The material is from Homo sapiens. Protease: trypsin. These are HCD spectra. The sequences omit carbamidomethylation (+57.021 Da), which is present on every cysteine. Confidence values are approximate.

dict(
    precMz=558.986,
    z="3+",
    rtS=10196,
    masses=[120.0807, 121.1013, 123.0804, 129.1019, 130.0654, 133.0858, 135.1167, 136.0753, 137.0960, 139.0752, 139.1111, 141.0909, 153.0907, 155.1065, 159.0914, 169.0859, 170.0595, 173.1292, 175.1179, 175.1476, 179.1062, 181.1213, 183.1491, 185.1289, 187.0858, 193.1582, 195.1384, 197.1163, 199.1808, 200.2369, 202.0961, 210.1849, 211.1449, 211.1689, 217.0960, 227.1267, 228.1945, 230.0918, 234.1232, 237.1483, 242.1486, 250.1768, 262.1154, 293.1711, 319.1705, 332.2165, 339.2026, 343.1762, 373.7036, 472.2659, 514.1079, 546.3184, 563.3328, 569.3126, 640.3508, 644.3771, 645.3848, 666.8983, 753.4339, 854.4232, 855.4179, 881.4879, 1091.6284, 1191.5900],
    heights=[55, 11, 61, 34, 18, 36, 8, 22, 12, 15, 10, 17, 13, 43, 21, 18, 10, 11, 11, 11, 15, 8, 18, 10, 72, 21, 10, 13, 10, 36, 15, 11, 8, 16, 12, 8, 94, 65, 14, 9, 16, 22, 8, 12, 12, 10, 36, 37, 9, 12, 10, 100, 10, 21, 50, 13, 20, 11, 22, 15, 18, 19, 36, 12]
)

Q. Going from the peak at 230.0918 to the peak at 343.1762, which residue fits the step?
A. The peaks are 113.0844 apart, matching leucine or isoleucine (L/I) with residue mass 113.0841.

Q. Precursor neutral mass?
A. 1673.936 Da, calculated as (m/z − 1.00728) × 3.

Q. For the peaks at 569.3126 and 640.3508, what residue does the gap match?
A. Delta = 71.0382; match: alanine (A) (residue mass 71.0371).

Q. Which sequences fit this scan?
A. [Carbamyl]-WLAGLPLQLAHLGSR
Posterior probability: 99%

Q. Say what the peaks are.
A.
mz,ion
175.12,y1
319.17,y3
569.31,y5
640.35,y6
753.43,y7
881.49,y8
1091.63,y10
546.32,y10++
230.09,b1
343.18,b2
202.10,a1
242.15,LAG internal
339.20,PLQ internal
159.09,immonium W

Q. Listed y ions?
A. y1, y3, y5, y6, y7, y8 and y10.

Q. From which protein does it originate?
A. Testis-expressed protein 10 (TEX10, Q9NXF1), residues 551 to 565.